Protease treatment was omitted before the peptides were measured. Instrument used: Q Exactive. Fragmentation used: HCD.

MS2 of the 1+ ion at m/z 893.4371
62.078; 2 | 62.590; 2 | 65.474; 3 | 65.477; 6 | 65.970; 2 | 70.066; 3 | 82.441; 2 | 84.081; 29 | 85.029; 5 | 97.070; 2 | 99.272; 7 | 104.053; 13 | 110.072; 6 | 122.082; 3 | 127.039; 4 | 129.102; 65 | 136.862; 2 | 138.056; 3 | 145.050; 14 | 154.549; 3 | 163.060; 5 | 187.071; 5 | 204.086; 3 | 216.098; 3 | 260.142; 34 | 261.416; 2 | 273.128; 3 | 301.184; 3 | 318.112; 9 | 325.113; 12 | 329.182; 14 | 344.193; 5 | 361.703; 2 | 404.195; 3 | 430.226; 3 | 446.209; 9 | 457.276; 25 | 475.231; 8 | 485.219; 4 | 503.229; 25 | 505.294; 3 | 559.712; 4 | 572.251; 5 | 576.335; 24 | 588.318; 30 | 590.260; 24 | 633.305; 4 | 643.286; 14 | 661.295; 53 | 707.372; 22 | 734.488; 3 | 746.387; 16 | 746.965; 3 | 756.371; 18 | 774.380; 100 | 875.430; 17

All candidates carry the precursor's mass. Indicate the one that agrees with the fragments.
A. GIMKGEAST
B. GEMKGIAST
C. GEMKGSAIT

It is C, GEMKGSAIT.

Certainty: 99%
Annotation: 576.335 = y6, 707.372 = y7, 187.071 = b2, 318.112 = b3, 446.209 = b4, 503.229 = b5, 590.260 = b6, 661.295 = b7, 774.380 = b8, 430.226 = y5-H2O, 485.219 = b5-H2O, 572.251 = b6-H2O, 643.286 = b7-H2O, 756.371 = b8-H2O, 475.231 = a5, 633.305 = a7, 746.387 = a8, 875.430 = precursor-H2O, 216.098 = int(GSA), 260.142 = int(MK), 329.182 = int(GSAI), 344.193 = int(KGSA), 404.195 = int(MKGS), 84.081 = imm. K-NH3, 104.053 = imm. M